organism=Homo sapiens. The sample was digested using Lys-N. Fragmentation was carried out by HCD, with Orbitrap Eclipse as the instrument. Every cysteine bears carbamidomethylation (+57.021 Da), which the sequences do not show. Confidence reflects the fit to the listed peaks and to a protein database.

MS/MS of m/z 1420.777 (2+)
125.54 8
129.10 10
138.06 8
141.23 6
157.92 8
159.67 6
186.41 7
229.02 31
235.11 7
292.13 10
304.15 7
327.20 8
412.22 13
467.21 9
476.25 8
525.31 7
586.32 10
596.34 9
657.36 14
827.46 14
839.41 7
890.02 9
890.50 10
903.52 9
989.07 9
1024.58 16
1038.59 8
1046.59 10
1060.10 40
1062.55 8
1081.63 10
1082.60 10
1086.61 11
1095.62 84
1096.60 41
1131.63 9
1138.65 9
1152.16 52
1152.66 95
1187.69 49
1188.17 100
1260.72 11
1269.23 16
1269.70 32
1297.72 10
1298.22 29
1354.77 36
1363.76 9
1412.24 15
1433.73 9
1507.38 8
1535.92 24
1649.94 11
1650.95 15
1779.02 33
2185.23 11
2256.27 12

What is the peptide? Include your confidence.
KDAGTIAGLNVLRIINEPTAAAIAYGLD (0.99)

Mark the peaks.
1152.66 b23(2+) iso1, 1095.62 b22(2+), 1152.16 b23(2+), 1187.69 b24(2+), 1060.10 b21(2+), 1779.02 b17, 1298.22 b26(2+) iso1, 1535.92 b15, 1024.58 b20(2+), 1269.23 b25(2+), 1650.95 b16 iso1, 827.46 b9, 657.36 b7, 412.22 int PTAAA, 1086.61 b22-H2O(2+), 1260.72 b25-NH3(2+), 1649.94 b16, 292.13 int AYG, 1297.72 b26(2+), 586.32 b6, 890.02 b17(2+), 467.21 y4, 989.07 b19(2+), 327.20 int LNV, 1062.55 y11, 235.11 int AY, 525.31 int PTAAAI, 304.15 y3

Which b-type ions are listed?
b6, b7, b9, b15, b16, b17, b19, b20, b21, b22, b23, b24, b25 and b26.

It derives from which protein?
Heat shock cognate 71 kDa protein (HSPA8, P11142), residues 159 to 186.

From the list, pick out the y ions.
y3, y4 and y11.